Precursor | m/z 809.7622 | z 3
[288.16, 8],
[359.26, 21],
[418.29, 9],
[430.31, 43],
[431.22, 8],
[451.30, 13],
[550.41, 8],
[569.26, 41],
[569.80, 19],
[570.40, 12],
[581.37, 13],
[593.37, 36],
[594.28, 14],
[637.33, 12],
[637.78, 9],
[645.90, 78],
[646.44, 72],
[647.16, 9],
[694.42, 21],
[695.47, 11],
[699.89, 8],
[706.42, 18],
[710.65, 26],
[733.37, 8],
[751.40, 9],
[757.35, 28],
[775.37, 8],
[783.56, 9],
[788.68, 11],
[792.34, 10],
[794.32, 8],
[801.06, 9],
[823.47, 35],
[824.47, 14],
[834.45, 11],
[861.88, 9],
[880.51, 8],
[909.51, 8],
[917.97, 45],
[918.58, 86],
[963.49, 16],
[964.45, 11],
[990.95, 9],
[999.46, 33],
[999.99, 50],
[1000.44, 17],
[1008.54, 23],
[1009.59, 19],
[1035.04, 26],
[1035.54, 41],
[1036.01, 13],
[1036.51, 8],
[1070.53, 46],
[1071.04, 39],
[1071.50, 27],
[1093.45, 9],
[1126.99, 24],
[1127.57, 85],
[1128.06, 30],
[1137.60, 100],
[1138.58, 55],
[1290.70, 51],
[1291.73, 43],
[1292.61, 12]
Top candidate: [+304.2071]-LYLEGQEPTEEQLYAAIR
Estimated probability: 99%
Competing matches: none
Modified residues: a TMTpro tag on the N-terminus; Theoretical neutral mass: 2426.2654 Da; Organism: Streptomyces formicae; Measured neutral mass: 2426.265 Da; Order not shown by the fragments: P8-E10
Assignments: {"y2": 288.16, "y3": 359.26, "b1": 418.29, "y4": 430.31, "y4 isotope": 431.22, "b2": 581.37, "y5": 593.37, "y5 isotope": 594.28, "y11(2+)": 645.90, "b3": 694.42, "b3 isotope": 695.47, "y6": 706.42, "y12(2+)": 710.65, "b10(2+)": 733.37, "b4": 823.47, "b4 isotope": 824.47, "y7": 834.45, "b5": 880.51, "b13(2+)": 917.97, "y8": 963.49, "y8 isotope": 964.45, "b14(2+)": 999.99, "b6": 1008.54, "b6 isotope": 1009.59, "b15(2+)": 1035.04, "b16(2+)": 1070.53, "b17(2+)": 1127.57, "b7": 1137.60, "b7 isotope": 1138.58, "y11": 1290.70, "y11 isotope": 1291.73}

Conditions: Species of origin: Streptomyces formicae. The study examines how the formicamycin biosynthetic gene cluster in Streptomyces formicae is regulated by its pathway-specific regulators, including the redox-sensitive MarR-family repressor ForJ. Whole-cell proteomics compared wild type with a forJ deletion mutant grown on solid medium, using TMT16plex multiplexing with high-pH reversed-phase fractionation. Conditions of this sample: material: whole-cell biomass; medium: SFM agar; time: 5 days growth. Protein digestion was performed with trypsin. Spectra from Orbitrap Eclipse, fragmentation method CID. Fragment tolerance: 0.5 m/z.